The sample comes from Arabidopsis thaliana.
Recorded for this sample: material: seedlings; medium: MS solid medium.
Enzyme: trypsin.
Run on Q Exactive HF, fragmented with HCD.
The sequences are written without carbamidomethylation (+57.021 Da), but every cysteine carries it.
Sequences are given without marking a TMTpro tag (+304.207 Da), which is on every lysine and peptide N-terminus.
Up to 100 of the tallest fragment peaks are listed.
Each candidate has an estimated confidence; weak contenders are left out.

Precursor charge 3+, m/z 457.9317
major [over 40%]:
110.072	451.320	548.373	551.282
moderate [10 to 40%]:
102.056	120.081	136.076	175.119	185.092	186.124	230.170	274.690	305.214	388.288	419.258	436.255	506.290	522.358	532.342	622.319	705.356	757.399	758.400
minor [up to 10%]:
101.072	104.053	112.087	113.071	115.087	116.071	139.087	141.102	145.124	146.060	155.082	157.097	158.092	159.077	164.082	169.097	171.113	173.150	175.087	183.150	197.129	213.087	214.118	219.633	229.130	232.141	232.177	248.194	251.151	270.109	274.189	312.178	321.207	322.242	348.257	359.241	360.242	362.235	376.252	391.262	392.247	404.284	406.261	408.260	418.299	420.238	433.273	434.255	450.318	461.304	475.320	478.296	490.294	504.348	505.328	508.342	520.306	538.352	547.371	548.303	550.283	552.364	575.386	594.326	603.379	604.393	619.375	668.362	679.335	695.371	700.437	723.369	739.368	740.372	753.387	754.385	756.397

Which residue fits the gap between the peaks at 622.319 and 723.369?
The residue mass of threonine (T) is 101.048, which matches the gap of 101.050.

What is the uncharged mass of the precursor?
From (m/z − 1.00728) × 3 we get 1370.773 Da.

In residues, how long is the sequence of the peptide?
Its length is 7 residues.

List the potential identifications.
MDATTPK (95%)

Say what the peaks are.
y1 = 451.320 | y2 = 548.373 | y2^2 = 274.690 | b1 = 436.255 | b2 = 551.282 | b3 = 622.319 | b4 = 723.369 | b4-H2O = 705.356 | a1 = 408.260 | a3 = 594.326 | a4 = 695.371 | immonium M = 104.053 | whole tag = 305.214

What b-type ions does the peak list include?
b1, b2, b3 and b4.